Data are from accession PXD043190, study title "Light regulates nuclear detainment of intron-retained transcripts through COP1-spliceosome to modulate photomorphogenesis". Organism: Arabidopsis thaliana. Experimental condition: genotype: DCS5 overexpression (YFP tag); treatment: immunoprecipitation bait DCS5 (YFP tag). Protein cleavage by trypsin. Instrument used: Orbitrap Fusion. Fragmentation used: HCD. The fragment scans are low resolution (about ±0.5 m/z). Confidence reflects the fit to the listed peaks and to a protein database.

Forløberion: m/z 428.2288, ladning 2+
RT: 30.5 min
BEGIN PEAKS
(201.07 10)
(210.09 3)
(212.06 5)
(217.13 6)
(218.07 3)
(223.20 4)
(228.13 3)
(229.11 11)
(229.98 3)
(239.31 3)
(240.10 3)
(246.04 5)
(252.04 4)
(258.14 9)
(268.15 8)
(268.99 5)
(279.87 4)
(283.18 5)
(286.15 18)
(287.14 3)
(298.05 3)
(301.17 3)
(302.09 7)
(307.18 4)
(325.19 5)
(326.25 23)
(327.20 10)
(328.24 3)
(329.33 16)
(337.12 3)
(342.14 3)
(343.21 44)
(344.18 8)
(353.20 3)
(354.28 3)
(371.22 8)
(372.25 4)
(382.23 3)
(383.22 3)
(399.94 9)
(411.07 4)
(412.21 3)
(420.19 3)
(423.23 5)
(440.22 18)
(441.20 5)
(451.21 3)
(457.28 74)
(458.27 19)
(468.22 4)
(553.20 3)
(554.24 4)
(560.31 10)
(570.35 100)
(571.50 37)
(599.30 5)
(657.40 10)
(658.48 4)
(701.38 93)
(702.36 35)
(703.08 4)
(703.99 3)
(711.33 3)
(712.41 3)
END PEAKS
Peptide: GPMLNPAR (99%)
Formula: C36H62N12O10S; Intensity explained: 70%; Bonds covered: 5 of 7; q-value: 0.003; Precursor neutral mass: 854.443 Da; Cleavage: one end was not made by the enzyme; Order taken from the database: P6-R8
Assignments: 570.35 (y(5)) | 701.38 (y(6)) | 457.28 (y(4)) | 343.21 (y(3)) | 571.50 (y(5) isotope) | 702.36 (y(6) isotope) | 326.25 (y(3)-NH3) | 458.27 (y(4) isotope) | 440.22 (y(4)-NH3) | 286.15 (b(3)) | 229.11 (y(2)-NH3 or y(4)++) | 258.14 (a(3)) | 399.94 (y(7)++) | 268.15 (b(3)-H2O) | 441.20 (y(4)-NH3 isotope) | 325.19 (y(3)-H2O) | 228.13 (y(2)-H2O)